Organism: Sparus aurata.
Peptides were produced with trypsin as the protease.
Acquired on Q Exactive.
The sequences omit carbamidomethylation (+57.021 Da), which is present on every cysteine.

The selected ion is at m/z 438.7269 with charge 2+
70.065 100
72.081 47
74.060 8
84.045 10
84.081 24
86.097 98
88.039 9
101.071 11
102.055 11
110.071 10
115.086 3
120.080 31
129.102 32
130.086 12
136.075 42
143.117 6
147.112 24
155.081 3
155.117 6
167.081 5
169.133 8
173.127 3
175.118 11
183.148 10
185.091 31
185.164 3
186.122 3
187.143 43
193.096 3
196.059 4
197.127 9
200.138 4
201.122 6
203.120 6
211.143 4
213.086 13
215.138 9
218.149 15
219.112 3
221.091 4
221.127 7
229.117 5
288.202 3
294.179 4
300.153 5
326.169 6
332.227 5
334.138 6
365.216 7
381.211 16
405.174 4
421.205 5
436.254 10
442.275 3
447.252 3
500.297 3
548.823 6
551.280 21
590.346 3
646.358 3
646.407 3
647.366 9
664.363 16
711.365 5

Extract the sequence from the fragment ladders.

The precursor m/z of 438.7269 at charge 2+ translates to a neutral mass of 875.439 Da.

For the y series, read from the C-terminus and start from water plus a proton (19.018):
y1 147.112: +128.094 = K
y2 218.149: +71.037 = A
y3 365.216: +147.067 = F
y4 436.254: +71.038 = A
y5 551.280: +115.026 = D
y6 664.363: +113.083 = L/I
Remaining mass between the last y ion and MH+: 212.08 = a gap (could be D + P, in either order)

Start at 1.007 (a proton) and follow the b series from the N-terminus:
b2 213.086: +212.079 = a gap (could be D + P, in either order)
b3 326.169: +113.083 = L/I

These steps get as far as [212.079 Da]LDAFAK, leaving the gaps open. Leu and Ile weigh the same, so both are written L.

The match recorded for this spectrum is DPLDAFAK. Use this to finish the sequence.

212.079 Da is DP, whose residues add up to 212.080.
The whole peptide comes to 875.439 Da, against 875.439 measured.

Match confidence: confident
Matched peaks: 70.07 = immonium P; 84.08 = immonium K-NH3; 86.10 = immonium L/I; 88.04 = a1; 120.08 = immonium F; 129.10 = y1-H2O; 130.09 = y1-NH3; 147.11 = y1; 183.15 = internal PL-CO; 185.09 = a2; 200.14 = y2-H2O; 201.12 = y2-NH3; 211.14 = internal PL; 213.09 = b2; 218.15 = y2; 219.11 = internal AF; 229.12 = internal LD; 300.15 = internal LDA; 326.17 = b3; 334.14 = internal DAF; 365.22 = y3; 381.21 = y7^2+; 405.17 = internal DAFA; 436.25 = y4; 551.28 = y5; 646.36 = y6-H2O; 664.36 = y6